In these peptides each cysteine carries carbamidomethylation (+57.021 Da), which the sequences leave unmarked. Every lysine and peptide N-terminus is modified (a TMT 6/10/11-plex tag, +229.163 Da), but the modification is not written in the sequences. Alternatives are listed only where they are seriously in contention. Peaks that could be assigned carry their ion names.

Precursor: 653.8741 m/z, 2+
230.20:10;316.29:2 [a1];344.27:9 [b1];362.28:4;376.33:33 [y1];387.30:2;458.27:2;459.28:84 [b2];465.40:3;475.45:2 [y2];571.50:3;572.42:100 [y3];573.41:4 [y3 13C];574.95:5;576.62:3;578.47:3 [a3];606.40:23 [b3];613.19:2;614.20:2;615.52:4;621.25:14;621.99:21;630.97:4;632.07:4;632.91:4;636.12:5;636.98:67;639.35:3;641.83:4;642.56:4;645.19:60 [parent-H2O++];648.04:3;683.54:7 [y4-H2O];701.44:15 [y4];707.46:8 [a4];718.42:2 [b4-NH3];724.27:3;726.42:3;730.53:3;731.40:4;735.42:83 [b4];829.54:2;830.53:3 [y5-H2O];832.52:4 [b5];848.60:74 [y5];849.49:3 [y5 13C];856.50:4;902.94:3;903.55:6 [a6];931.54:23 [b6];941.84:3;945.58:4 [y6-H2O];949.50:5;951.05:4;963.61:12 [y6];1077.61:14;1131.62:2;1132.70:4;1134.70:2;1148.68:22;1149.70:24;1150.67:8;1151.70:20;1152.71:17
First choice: NDFEPVK (99%)
Monoisotopic mass: 1305.7334 Da
Precursor mass error: +0.2 ppm
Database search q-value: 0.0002
Protein's organism: Homo sapiens
Order not fixed by the main ion series: none

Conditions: organism=Homo sapiens. Conditions of this sample: run type: fraction series; strain: Jurkat; material: cells; health: T-cell acute lymphoblastic leukemia cell line; time: 4 hours; tmt channels: vehicle (DMSO) x3, ALV1 1 µM, ALV2 1 µM; fraction: 15. Protein digestion was performed with trypsin. Instrument: Orbitrap Fusion Lumos; fragmentation: CID. Fragment m/z values are accurate only to about 0.5.